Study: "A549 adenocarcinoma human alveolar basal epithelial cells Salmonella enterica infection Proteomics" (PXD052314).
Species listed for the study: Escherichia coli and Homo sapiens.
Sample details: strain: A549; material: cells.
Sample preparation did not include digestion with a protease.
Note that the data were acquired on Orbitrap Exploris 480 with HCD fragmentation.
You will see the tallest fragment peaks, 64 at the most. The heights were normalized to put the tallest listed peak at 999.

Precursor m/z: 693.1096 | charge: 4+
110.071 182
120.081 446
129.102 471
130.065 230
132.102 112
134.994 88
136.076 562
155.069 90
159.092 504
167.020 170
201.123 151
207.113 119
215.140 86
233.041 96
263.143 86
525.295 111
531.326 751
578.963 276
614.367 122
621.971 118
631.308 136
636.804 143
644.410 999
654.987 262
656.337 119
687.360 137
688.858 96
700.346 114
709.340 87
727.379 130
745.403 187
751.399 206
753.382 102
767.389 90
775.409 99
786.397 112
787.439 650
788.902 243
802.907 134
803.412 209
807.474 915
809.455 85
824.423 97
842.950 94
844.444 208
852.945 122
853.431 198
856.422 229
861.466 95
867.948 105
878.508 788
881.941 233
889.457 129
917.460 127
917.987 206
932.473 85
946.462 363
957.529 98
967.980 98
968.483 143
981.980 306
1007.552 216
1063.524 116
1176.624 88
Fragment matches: [(644.41, "y6"), (807.47, "y7"), (878.51, "y8"), (531.33, "y5"), (136.08, "imm(Y)"), (159.09, "imm(W)"), (946.46, "b16 2+"), (981.98, "b17 2+"), (654.99, "b17 3+"), (788.90, "b14 2+"), (881.94, "b15 2+"), (856.42, "b8"), (1007.55, "y9"), (201.12, "internal LS"), (631.31, "b16 3+"), (727.38, "b7"), (656.34, "b6"), (753.38, "b13 2+"), (688.86, "precursor-NH3 4+"), (709.34, "b18 3+")]
Top hit: ADRLEAAEMYRKAAWEAYLSRLGV (strong)
Chemical formula: C123H193N35O36S | Precursor mass error: +0.9 ppm | Intensity explained: 51% | Cleavages seen: 10 of 23 | From protein: Uridine 5'-monophosphate synthase (UMPS, P11172) | Organism: Homo sapiens | Neutral mass: 2768.409 Da | Order taken from the database: A1-A6, M9-A13, S20-V24